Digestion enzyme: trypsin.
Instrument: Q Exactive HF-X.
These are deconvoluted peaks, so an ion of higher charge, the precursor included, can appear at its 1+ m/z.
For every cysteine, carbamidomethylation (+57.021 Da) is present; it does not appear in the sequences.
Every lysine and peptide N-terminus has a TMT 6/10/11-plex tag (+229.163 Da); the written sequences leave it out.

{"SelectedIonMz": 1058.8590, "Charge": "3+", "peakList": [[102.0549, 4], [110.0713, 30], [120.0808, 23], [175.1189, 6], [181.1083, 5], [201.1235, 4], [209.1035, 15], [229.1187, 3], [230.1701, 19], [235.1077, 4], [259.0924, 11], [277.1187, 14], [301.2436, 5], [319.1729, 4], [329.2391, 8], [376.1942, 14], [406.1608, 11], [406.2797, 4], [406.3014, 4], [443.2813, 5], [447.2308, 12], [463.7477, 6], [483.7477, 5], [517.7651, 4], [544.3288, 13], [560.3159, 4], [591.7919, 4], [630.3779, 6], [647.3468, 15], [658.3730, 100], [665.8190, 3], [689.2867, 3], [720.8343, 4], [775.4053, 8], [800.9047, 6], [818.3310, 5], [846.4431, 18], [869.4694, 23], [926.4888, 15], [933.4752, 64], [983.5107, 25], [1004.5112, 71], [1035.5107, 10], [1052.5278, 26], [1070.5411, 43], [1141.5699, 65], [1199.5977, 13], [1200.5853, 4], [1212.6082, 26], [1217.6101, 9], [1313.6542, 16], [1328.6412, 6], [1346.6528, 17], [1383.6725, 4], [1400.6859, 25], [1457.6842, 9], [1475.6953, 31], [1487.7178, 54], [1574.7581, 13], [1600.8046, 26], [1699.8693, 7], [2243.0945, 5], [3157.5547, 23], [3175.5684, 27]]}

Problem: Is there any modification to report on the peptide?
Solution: None.

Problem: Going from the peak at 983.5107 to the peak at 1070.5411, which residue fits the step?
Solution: gap=87.0304; residue=serine (S); residue mass=87.0320

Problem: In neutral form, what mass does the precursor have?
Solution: The calculation (m/z − 1.00728) × 3 returns 3173.555 Da.

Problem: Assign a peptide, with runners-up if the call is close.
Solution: VGGTNPNGGSFEEVLSSTAHASAQSLAGGSR (prob. 99%)

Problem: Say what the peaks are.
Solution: 658.3730 b5 | 1004.5112 y11 | 1141.5699 y12 | 933.4752 y10 | 1487.7178 y16 | 1070.5411 b10 | 1475.6953 b13 | 110.0713 imm(H) | 1052.5278 b10-H2O | 1212.6082 y13 | 1600.8046 y17 | 983.5107 b9 | 1400.6859 y15 | 869.4694 b7 | 120.0808 imm(F) | 230.1701 tag ion | 846.4431 y9 | 1346.6528 b12 | 1313.6542 y14 | 647.3468 y7 | 926.4888 b8 | 209.1035 int AH | 277.1187 int FE | 376.1942 y4 | 1199.5977 b11-H2O | 544.3288 b4 | 1574.7581 b14 | 447.2308 y5 | 259.0924 int EE | 406.1608 int FEE | 1217.6101 b11 | 1457.6842 b13-H2O | 775.4053 y8 | 329.2391 b1 | 1699.8693 y18 | 1328.6412 b12-H2O | 630.3779 a5 | 175.1189 y1 | 800.9047 y17 2+ | 443.2813 b3 | 181.1083 int AH-CO | 301.2436 a1 | 235.1077 int SF | 201.1235 int LS | 319.1729 y3 | 1200.5853 b23 2+ | 560.3159 y6 | 102.0549 imm(E) | 1383.6725 y15-NH3 | 229.1187 int EV

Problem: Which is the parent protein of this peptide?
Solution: Tumor protein D53 (TPD52L1, Q16890), residues 165 to 195.